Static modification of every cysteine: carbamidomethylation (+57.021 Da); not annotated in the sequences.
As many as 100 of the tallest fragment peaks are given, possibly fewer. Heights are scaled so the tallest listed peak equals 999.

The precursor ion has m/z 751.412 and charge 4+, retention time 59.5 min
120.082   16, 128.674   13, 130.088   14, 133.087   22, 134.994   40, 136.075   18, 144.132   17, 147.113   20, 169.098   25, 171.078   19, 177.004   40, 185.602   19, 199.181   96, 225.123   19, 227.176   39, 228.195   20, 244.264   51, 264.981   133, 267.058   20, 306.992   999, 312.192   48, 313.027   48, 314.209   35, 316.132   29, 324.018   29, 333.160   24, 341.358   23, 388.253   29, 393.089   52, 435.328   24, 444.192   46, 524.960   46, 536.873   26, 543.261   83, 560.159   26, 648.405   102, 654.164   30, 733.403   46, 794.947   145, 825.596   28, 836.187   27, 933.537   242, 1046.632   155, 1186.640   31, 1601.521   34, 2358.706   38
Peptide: LLSLLEEATTDVEPAM[Oxidation]QVIGEVFLQIK [0.90]
PTMs: oxidation on M16 | Elemental formula: C135H224N30O44S | Bonds covered: 9 of 26 | Precursor neutral mass: 3001.619 Da | Stretches of unproven order: L4-D11, V12-E13, P14-V18, G20-V22, F23-L24, Q25-I26
Peak labels: 120.082: immonium F; 130.088: y1-NH3; 147.113: y1; 199.181: a2; 227.176: b2; 314.209: b3; 316.132: internal-PAM[Oxidation]; 388.253: y3; 444.192: internal-PAM[Oxidation]Q; 543.261: internal-PAM[Oxidation]QV; 648.405: y5; 794.947: y14 2+; 933.537: y8; 1046.632: y9; 1186.640: b11

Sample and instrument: The sample material stems from Homo sapiens. Digestion protease: trypsin. Method used for fragmentation: HCD.